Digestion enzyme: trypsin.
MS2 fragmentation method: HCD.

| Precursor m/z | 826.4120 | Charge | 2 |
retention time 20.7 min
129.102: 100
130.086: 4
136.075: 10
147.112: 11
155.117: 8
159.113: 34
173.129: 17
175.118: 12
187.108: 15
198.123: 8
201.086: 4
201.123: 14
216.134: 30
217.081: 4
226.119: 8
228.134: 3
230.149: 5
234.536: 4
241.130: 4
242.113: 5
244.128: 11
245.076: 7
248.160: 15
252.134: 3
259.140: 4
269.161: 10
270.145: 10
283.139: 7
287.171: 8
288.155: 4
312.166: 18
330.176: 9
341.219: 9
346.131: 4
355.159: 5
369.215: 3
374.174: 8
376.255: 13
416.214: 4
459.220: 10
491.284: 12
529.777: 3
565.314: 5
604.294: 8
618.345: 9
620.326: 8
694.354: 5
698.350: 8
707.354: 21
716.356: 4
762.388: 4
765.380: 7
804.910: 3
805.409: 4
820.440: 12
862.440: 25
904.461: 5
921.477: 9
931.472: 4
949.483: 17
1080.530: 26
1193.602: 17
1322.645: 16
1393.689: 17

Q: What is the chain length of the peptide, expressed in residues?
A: Its length is 14 residues.

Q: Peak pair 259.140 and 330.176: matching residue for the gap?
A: Measured gap 71.036 versus residue mass 71.037: a match to alanine (A).

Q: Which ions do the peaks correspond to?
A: y1 +K 147.11; y2 +T 248.16; y3 +K 376.26; y4 +D 491.28; y5 +E 620.33; y6 +S 707.35; y7 +I 820.44; y8 +E 949.48; y9 +M 1080.53; y10 +L 1193.60; y11 +E 1322.65; y12 +A 1393.69; b2 +[Carbamyl]-SK 259.14; b3 +A 330.18; b4 +E 459.22; y1-H2O 129.10; y1-NH3 130.09; y2-H2O 230.15; y8-H2O 931.47; b2-H2O 241.13; b2-NH3 242.11; b3-H2O 312.17; int(ELM) 374.17

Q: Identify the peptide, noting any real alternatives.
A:
1) [Carbamyl]-SKAELMEISEDKTK (99%)

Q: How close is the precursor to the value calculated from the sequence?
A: A theoretical m/z of 826.4140 puts the error at -2.4 ppm.

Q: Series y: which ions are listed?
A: y1, y2, y3, y4, y5, y6, y7, y8, y9, y10, y11 and y12.

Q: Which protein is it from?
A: Lupus La protein (SSB, P05455), residues 75 to 88.

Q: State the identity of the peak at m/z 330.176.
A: You are looking at b3 at m/z 330.176, which corresponds to the first 3 residues (SKA), charge 1+.